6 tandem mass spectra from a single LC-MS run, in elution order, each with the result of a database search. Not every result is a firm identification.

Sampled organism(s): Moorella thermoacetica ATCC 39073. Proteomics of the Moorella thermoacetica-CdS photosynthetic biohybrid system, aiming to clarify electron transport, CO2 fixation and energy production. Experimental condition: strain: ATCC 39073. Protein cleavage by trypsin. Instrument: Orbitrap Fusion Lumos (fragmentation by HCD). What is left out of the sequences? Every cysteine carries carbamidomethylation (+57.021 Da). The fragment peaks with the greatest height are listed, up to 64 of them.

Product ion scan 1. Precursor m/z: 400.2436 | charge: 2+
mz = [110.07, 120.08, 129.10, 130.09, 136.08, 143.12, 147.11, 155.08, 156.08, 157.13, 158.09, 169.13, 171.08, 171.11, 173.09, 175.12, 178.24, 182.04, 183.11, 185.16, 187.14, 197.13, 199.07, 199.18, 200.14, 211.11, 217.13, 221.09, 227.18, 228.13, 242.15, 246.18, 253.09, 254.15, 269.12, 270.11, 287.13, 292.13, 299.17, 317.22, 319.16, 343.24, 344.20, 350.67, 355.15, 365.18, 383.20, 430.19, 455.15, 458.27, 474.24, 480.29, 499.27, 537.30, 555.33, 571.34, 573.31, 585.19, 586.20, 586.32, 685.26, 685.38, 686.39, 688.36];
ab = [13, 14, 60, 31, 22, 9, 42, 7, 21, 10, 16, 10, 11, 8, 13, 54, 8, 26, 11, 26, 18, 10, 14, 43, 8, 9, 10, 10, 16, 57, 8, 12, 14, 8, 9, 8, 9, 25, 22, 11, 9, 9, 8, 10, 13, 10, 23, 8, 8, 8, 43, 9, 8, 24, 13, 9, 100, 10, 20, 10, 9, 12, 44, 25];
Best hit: ILVNQGR
Conf.: 50%
Runners-up: something else 50%
Assignments:
m/z 158.09: y1-NH3
m/z 175.12: y1
m/z 199.18: a2
m/z 227.18: b2
m/z 474.24: y4
m/z 573.31: y5
m/z 686.39: y6

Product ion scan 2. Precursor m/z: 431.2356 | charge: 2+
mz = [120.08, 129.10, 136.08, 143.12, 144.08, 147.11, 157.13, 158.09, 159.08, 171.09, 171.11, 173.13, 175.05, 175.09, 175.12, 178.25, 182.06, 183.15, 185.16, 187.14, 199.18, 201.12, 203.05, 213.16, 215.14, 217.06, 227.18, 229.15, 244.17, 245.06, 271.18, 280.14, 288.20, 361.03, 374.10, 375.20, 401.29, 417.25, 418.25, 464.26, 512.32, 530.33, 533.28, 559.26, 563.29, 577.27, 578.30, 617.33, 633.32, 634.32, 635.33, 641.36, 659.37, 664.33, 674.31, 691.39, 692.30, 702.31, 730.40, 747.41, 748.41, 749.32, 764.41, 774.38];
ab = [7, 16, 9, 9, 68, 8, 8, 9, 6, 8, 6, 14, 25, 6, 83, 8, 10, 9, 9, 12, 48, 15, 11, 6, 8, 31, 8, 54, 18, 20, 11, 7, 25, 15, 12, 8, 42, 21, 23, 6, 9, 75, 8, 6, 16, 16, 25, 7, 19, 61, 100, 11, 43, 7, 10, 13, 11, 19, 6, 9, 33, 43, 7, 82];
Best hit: not identified

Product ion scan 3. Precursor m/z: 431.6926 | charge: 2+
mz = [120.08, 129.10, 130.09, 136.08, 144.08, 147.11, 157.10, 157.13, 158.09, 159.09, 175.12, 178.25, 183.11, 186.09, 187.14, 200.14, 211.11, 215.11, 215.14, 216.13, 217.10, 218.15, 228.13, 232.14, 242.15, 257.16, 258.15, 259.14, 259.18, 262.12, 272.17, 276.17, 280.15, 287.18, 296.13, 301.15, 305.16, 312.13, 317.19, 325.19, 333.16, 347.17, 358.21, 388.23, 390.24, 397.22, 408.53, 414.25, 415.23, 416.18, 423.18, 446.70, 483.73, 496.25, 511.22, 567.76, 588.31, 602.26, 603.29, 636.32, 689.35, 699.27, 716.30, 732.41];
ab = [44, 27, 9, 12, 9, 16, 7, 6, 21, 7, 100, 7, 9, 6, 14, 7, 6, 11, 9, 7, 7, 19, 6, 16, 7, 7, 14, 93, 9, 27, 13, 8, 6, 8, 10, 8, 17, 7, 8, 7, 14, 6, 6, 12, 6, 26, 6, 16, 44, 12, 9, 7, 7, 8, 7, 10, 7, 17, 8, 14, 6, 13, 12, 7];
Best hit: no peptide assigned

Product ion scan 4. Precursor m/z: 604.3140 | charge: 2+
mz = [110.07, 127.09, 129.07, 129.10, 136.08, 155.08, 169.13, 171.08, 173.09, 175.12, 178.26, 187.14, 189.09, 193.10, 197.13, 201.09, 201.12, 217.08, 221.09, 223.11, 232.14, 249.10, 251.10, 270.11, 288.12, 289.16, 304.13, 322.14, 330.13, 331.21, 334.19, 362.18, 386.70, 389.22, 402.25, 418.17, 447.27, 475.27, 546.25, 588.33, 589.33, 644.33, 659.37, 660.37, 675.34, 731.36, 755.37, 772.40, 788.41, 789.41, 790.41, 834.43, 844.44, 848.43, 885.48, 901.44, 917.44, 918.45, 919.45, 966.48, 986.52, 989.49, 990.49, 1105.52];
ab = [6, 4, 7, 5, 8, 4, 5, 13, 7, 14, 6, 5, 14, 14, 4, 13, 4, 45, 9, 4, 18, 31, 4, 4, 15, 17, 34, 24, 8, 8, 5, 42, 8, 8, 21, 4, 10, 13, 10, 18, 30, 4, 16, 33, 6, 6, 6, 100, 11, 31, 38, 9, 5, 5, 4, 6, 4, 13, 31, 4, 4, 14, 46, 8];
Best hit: GYTIPASIDNR isolated at M+1
Conf.: 75%
Runners-up: something else 25%
Assignments:
m/z 136.08: imm(Y)
m/z 175.12: y1
m/z 193.10: a2
m/z 221.09: b2
m/z 289.16: y2
m/z 304.13: b3-H2O
m/z 322.14: b3
m/z 386.70: y7²⁺
m/z 675.34: y6
m/z 755.37: y7-NH3
m/z 772.40: y7
m/z 885.48: y8
m/z 918.45: b9
m/z 919.45: b9 13C
Probable second peptide in the scan: TDAEEAWAVGR/2 at m/z 602.78, with b2 217.08, y2 232.14, b3 288.12, y3 331.21, y4 402.25, y5 588.33, y6 659.37, y7 788.41, y8 917.44

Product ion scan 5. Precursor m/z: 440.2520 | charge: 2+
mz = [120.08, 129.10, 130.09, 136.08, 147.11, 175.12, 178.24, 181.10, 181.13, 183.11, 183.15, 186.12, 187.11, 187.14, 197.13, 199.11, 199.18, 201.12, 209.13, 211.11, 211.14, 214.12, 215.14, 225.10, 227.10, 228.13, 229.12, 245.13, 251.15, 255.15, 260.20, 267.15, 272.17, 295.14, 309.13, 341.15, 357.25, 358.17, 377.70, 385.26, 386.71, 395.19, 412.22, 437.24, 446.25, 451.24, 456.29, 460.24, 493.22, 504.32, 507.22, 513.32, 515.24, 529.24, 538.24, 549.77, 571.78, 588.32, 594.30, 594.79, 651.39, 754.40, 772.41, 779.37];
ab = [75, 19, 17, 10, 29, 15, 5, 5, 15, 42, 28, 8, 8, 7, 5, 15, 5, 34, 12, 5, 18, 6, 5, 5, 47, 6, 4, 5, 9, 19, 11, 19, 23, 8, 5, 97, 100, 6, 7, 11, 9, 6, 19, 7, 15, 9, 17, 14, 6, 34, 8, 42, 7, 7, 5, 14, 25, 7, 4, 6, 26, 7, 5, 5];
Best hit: EVFFPIK
Conf.: 90%
Assignments:
m/z 120.08: imm(F)
m/z 129.10: y1-H2O
m/z 130.09: y1-NH3
m/z 147.11: y1
m/z 201.12: a2
m/z 211.11: b2-H2O
m/z 229.12: b2
m/z 260.20: y2
m/z 357.25: y3
m/z 358.17: b3-H2O
m/z 504.32: y4
m/z 651.39: y5
Probable second peptide in the scan: LHIHSPSFVNLGALPR/4 at m/z 440.25, with y1 175.12, b2 251.15, y2 272.17, y3 385.26, y4 456.29, y5 513.32, b5 588.32, b7 772.41

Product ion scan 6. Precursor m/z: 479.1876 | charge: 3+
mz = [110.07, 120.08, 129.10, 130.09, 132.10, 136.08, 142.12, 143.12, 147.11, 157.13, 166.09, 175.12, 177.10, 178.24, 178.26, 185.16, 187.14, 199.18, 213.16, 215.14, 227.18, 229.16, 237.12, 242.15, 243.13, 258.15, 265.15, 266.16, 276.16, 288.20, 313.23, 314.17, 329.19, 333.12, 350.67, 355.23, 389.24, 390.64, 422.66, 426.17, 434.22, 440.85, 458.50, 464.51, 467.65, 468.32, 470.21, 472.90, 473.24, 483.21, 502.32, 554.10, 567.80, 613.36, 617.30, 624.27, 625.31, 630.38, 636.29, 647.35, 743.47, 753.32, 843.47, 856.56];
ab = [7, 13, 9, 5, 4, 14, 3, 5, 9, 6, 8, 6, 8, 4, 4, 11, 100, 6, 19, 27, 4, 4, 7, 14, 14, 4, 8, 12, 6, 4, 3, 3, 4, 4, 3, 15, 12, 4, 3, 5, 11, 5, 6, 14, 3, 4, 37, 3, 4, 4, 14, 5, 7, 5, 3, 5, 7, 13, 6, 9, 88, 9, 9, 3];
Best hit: unassigned
Some peaks fit a peptide that may have been co-isolated: TILQILEK/2 at m/z 479.30, with y1 147.11, b2 215.14, y2 276.16, y3 389.24, y4 502.32, y5 630.38, y6 743.47, y7 856.56